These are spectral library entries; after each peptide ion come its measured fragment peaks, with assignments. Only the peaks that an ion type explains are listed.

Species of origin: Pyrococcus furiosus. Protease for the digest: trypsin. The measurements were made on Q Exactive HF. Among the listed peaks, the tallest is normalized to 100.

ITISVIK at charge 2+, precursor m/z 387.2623
129.103 | 26 [y(1)-H2O+]
147.113 | 31 [y(1)+]
187.145 | 100 [a(2)+]
197.129 | 12 [b(2)-H2O+]
215.139 | 49 [b(2)+]
260.197 | 73 [y(2)+]
446.298 | 65 [y(4)+]
559.378 | 48 [y(5)+]
660.427 | 70 [y(6)+]
Estimated confidence: 99%

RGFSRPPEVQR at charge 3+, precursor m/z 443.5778
112.087 | 43 [imm R-NH3]
175.119 | 93 [y(1)+]
302.669 | 60 [b(5)++]
342.683 | 16 [b(6)-NH3++]
361.196 | 10 [b(3)+]
363.201 | 51 [y(6)++]
402.246 | 30 [y(3)+]
437.901 | 100 [precursor-NH3+++]
448.227 | 16 [b(4)+]
464.244 | 56 [b(8)++]
505.262 | 11 [b(9)-NH3++]
513.778 | 18 [b(9)++]
531.290 | 15 [y(4)+]
569.298 | 10 [b(10)-NH3++]
577.808 | 40 [b(10)++]
586.808 | 86 [y(10)++]
587.308 | 95 [b(5)-NH3+]
628.343 | 64 [y(5)+]
725.393 | 72 [y(6)+]
Estimated confidence: 99%